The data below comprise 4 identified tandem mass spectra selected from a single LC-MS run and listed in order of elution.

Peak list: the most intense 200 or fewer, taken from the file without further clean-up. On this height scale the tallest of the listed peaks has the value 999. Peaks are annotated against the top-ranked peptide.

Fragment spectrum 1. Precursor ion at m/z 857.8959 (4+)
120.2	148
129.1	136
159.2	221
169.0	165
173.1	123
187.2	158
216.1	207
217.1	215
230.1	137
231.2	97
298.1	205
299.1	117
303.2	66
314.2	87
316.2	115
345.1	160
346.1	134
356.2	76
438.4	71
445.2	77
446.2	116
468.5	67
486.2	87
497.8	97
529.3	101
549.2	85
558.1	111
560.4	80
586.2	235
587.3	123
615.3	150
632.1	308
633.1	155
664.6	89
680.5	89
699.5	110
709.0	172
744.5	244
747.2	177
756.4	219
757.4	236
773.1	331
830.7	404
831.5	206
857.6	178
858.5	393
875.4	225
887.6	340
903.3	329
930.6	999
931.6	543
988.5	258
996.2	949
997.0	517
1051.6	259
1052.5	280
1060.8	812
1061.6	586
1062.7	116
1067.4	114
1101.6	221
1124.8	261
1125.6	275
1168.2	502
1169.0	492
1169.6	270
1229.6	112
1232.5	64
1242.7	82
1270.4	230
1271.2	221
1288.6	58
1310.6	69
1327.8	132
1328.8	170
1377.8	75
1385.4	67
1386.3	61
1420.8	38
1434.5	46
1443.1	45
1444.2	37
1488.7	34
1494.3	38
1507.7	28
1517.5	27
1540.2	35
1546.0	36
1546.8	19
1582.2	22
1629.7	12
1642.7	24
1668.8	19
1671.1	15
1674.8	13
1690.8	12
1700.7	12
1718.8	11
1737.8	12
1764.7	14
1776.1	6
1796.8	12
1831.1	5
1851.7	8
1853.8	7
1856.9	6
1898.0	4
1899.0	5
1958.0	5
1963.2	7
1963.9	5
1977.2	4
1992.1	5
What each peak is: 632.1 y5 | 747.2 y6 | 875.4 y7 | 438.4 y7(2+) | 988.5 y8 | 1101.6 y9 | 1229.6 y10 | 773.1 y12(2+) | 830.7 y13(2+) | 930.6 y15(2+) | 996.2 y16(2+) | 664.6 y16(3+) | 1060.8 y17(2+) | 1124.8 y18(2+) | 1168.2 y19(2+) | 1270.4 y21(2+) | 1327.8 y22(2+) | 1385.4 y23(2+) | 187.2 b2 | 316.2 b3 | 445.2 b4 | 129.1 y1-18 | 216.1 y2-18 | 217.1 y2-17 | 486.2 y4-18 | 1642.7 y13-17 | 1051.6 y17-18(2+) | 1232.5 y20-18(2+) | 169.0 b2-18 | 298.1 b3-18 | 757.4 b7-18 | 615.3 y5-17 or y10(2+) | 120.2 F immonium | 633.1 y5 iso1
Likeliest peptide: VSEETNDDGFSQEMSLDEWKLLQDQNRSK
Certainty: 0.99
Close rivals: nothing close
PTMs: none
Monoisotopic mass: 3427.5474 Da
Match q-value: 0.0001

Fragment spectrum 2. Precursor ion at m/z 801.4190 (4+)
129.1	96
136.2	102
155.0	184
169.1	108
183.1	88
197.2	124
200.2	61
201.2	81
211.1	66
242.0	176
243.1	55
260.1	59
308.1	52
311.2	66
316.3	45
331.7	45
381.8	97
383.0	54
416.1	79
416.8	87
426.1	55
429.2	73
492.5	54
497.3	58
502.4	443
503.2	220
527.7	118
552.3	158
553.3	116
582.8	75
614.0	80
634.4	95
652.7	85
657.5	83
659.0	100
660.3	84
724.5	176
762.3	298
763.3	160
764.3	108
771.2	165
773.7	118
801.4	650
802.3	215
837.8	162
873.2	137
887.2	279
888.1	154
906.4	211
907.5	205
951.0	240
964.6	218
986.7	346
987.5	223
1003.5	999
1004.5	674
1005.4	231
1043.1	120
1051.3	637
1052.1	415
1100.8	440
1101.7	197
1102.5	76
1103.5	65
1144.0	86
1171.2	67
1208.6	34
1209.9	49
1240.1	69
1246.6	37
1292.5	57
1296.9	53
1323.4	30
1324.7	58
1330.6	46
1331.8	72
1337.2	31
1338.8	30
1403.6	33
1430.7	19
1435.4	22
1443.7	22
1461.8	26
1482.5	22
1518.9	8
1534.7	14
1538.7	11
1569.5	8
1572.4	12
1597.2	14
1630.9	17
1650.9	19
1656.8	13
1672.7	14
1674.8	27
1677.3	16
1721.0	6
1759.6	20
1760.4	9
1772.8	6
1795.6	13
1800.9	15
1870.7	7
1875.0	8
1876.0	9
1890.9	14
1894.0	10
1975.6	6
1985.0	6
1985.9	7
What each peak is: 552.3 y4 | 762.3 y6 | 381.8 y6(2+) | 906.4 y8 | 1003.5 y9 | 502.4 y9(2+) | 1338.8 y23(2+) | 771.2 b7 | 773.7 b13(2+) | 837.8 b14(2+) | 1772.8 b15 | 887.2 b15(2+) | 951.0 b16(2+) | 634.4 b16(3+) | 986.7 b17(2+) | 1051.3 b18(2+) | 1100.8 b19(2+) | 211.1 b2-17 | 200.2 a2 | 763.3 y6 iso1 | 1004.5 y9 iso1
Likeliest peptide: KVNNAEDFPNLFRQVQAEVPGSPIFVMR
Certainty: 0.90
Close rivals: nothing close
PTMs: none
Monoisotopic mass: 3201.6393 Da
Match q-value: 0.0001
Source protein: acetyl-CoA carboxylase (acaca.S, A0A1L8H7I7)

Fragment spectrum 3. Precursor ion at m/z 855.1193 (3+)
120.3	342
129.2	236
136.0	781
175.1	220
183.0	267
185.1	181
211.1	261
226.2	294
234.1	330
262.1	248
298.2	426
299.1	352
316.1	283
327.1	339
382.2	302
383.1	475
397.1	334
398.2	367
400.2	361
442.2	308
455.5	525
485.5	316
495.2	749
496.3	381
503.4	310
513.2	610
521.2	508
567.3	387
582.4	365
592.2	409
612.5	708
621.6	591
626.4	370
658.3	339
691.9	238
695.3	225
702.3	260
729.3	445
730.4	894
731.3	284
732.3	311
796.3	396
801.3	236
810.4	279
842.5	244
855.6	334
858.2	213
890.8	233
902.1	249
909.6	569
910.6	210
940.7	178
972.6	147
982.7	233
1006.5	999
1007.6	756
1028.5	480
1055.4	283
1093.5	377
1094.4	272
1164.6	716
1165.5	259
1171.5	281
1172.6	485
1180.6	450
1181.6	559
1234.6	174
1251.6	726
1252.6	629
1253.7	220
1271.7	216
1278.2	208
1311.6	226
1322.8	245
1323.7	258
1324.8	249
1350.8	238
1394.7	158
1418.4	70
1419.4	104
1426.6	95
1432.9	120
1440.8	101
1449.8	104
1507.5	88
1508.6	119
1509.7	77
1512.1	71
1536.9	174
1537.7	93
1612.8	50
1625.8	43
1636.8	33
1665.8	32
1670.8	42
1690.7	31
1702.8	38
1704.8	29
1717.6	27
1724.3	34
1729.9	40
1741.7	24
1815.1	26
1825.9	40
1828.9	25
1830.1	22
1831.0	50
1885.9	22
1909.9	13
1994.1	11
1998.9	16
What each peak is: 234.1 y2 | 495.2 y4 | 695.3 y6 | 796.3 y7 | 1006.5 y9 | 1093.5 y10 | 1180.6 y11 | 1251.6 y12 | 626.4 y12(2+) | 1322.8 y13 | 400.2 b4 | 513.2 b5 | 810.4 b8 | 621.6 b12(2+) | 1234.6 y12-17 | 183.0 b2-17 | 382.2 b4-18 | 383.1 b4-17 | 612.5 b12-18(2+) | 455.5 y8(2+) or b9(2+) | 909.6 y8 or b9 | 1007.6 y9 iso1 | 1094.4 y10 iso1 | 1252.6 y12 iso1
Likeliest peptide: QASLIPEAVFNAAASSPITTVNFSK
Certainty: 0.99
Close rivals: nothing close
PTMs: none
Monoisotopic mass: 2562.3330 Da
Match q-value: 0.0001
Source protein: Leucine-rich repeat-containing protein 40 (lrrc40, Q6GPJ5)

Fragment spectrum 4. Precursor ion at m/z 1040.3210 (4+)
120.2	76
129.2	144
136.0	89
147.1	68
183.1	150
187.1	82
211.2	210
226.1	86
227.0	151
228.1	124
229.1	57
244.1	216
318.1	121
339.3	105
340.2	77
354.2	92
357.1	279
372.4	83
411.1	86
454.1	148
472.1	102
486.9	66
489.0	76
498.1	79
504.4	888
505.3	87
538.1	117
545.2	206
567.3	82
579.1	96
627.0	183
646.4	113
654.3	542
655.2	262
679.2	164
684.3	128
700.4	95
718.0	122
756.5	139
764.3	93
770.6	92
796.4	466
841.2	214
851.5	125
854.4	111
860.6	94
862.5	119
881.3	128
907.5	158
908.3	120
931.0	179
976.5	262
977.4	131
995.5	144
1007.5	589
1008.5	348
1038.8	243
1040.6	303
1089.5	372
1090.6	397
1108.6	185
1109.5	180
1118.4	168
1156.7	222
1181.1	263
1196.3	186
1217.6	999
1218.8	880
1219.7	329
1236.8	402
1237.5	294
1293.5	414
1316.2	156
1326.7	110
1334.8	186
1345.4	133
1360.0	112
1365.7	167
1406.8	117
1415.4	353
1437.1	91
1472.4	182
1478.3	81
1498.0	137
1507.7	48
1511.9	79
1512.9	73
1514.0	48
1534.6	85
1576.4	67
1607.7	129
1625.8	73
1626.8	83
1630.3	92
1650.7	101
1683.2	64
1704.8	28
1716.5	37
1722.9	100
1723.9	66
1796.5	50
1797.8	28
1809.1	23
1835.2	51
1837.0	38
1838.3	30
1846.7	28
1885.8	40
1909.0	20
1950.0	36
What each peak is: 147.1 y1 | 187.1 y3(2+) | 654.3 y6 | 1007.5 y10 | 504.4 y10(2+) | 1217.6 y12 | 1478.3 y28(2+) | 1626.8 y31(2+) | 226.1 b4(2+) | 679.2 b6 | 907.5 b8 | 454.1 b8(2+) | 1293.5 b24(2+) | 862.5 b24(3+) | 1576.4 b29(2+) | 1950.0 b37(2+) | 976.5 b9-18 | 1089.5 b10-18 | 1090.6 b10-17 | 1625.8 b15-17 | 1236.8 b23(2+) or y35(3+) | 655.2 y6 iso1 | 1008.5 y10 iso1 | 1218.8 y12 iso1
Likeliest peptide: NAQHVEVESIPLPDLPHAPSNILIQDIPLPGAQPPSILK
Certainty: 0.90
Close rivals: nothing close
PTMs: none
Monoisotopic mass: 4157.2525 Da
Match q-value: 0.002

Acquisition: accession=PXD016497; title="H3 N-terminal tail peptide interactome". The sample derives from Xenopus laevis. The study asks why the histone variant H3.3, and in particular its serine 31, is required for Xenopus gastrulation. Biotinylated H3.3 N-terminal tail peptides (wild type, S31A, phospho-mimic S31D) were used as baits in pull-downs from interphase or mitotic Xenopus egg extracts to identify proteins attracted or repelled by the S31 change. The sample: material: egg extract; extract: biotinylated H3.3 N-terminal tail peptide pull-down, streptavidin beads. Proteins were subjected to digestion with trypsin. Run on Orbitrap Fusion, fragmented with HCD. Expect fragment mass errors of up to 0.5 m/z.